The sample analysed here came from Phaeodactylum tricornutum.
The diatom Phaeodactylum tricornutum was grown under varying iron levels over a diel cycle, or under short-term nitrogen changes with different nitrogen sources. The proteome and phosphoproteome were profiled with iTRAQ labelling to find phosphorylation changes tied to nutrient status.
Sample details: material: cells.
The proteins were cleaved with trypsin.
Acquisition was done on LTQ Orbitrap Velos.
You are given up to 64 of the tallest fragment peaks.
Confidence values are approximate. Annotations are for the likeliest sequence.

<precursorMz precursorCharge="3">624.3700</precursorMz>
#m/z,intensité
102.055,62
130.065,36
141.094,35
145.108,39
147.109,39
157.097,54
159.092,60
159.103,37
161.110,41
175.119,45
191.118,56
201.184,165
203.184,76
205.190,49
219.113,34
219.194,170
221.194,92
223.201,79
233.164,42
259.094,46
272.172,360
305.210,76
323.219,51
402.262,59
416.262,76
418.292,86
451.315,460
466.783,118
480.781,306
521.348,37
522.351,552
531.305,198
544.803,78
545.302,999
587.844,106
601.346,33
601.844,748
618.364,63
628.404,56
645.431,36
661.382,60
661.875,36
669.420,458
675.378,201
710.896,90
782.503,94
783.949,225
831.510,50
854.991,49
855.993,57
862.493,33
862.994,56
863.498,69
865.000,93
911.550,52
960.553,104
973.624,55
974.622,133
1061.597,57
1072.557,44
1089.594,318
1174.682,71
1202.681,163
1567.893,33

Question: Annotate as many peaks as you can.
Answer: y1 (451.315) | y2 (522.351) | y3 (669.420) | y4 (782.503) | y5 (911.550) | b3 (645.431) | b3++ (323.219) | b4 (831.510) | b4++ (416.262) | b5 (960.553) | b5++ (480.781) | b6 (1089.594) | b6++ (545.302) | b7 (1202.681) | b7++ (601.844) | b8++ (675.378) | b9++ (710.896) | b3-NH3 (628.404) | b6-NH3 (1072.557) | a6 (1061.597) | a7 (1174.682) | parent-H2O+++ (618.364) | FA-CO internal (191.118) | FA internal (219.113) | imm(E) (102.055) | imm(W) (159.092) | tag ion (305.210)

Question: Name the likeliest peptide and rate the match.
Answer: [+304.2054]-RIAWEELFAK[+304.2054]
Match probability: 0.99